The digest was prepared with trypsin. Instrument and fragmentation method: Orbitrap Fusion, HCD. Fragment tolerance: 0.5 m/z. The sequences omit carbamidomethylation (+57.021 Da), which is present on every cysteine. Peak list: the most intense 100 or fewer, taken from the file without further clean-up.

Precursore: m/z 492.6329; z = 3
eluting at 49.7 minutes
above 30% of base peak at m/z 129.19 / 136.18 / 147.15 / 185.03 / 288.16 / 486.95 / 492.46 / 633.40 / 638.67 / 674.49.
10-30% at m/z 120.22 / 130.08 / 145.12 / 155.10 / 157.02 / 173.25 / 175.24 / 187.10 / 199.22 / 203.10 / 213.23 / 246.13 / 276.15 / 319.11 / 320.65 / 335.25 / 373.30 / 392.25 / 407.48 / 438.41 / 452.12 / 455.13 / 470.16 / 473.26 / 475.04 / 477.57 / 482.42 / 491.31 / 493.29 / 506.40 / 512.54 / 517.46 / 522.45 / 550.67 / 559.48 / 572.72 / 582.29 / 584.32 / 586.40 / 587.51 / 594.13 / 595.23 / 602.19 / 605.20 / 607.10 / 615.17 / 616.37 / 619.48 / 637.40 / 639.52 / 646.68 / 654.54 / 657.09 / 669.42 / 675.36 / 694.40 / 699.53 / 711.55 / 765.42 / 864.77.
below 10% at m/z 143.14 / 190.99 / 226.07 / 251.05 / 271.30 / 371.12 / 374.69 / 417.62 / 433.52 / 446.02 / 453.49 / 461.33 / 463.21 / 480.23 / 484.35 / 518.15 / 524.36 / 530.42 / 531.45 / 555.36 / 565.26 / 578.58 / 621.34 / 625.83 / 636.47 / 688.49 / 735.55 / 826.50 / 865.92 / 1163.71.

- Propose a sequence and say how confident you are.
  KAIEGIVKDYLVK, confident, 99%

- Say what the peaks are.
  129.19 [y1-H2O], 136.18 [imm. Y], 147.15 [y1], 246.13 [y2], 486.95 [prec-H2O+++], 518.15 [y9++], 522.45 [y4], 559.48 [b10++], 637.40 [y5], 638.67 [y11++], 674.49 [y12++], 711.55 [b7], 765.42 [y6], 1163.71 [y10]

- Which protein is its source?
  Putative periplasmic oxidoreductase thioredoxin domain (TK0001_1895, A0A2N9AMB3), residues 44 to 56 (not unique: other genes encoding it, 1).

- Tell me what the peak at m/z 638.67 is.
  The ion y11++ accounts for m/z 638.67: the last 11 residues (IEGIVKDYLVK), charge 2+.